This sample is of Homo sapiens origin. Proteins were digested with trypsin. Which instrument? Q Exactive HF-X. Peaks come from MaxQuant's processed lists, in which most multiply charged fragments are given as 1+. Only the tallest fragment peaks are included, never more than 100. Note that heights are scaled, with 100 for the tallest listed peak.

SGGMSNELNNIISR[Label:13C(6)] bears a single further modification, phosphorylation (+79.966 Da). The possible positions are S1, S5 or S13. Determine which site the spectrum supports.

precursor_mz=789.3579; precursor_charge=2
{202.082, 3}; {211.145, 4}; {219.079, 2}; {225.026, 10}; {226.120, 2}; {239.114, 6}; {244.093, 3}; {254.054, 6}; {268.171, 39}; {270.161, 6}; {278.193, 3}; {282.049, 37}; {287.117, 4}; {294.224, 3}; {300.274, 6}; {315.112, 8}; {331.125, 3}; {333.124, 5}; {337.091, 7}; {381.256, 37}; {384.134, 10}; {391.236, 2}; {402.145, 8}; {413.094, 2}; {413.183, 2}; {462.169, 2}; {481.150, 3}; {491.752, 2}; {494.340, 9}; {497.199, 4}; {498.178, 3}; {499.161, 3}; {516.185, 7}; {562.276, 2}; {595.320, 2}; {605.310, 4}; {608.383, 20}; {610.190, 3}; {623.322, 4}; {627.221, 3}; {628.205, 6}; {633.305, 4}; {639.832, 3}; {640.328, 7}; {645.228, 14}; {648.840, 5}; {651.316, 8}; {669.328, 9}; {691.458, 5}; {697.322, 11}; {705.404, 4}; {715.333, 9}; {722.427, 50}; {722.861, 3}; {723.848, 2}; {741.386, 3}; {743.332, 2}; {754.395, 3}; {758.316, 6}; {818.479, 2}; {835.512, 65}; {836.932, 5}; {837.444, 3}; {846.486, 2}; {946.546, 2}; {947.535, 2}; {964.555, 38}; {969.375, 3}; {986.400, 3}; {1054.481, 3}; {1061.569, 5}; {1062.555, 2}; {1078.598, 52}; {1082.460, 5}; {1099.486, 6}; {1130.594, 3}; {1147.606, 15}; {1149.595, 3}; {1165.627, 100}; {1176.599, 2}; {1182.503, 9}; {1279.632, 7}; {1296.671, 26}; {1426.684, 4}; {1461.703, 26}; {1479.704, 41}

The residue carrying it is S1: S[Phospho]GGMSNELNNIISR[Label:13C(6)]. When tested against b3 at 282.049, y10 at 1165.627 and y11 at 1296.671, the placement at S1 holds and the placement at S5 does not. Ion evidence (y7 at 835.512, y9 at 1078.598 and y10 at 1165.627) fits S1, not S13.

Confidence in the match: 99%
Fragment ions:
y10: 1165.627
y7: 835.512
y9: 1078.598
y6: 722.427
y2: 268.171
y8: 964.555
b3: 282.049
y3: 381.256
y11: 1296.671
y5: 608.383
b7-H3PO4: 645.228
b2: 225.026
y4: 494.340
b5-H3PO4: 402.145
b4-H3PO4: 315.112
y11-NH3^2+: 640.328
y11-NH3: 1279.632
b6-H3PO4: 516.185
b8-H3PO4: 758.316
a3: 254.054
b11-H3PO4: 1099.486
y9-NH3: 1061.569
int(MSN): 333.124
y11^2+: 648.840
y6-NH3: 705.404
y11-H2O^2+: 639.832
int(SNE): 331.125
int(NE): 244.093
b10-H3PO4: 986.400
int(SN): 202.082
y8-NH3: 947.535
int(MSNE): 462.169
b4: 413.094
y8-H2O: 946.546
y7-NH3: 818.479
int(MS): 219.079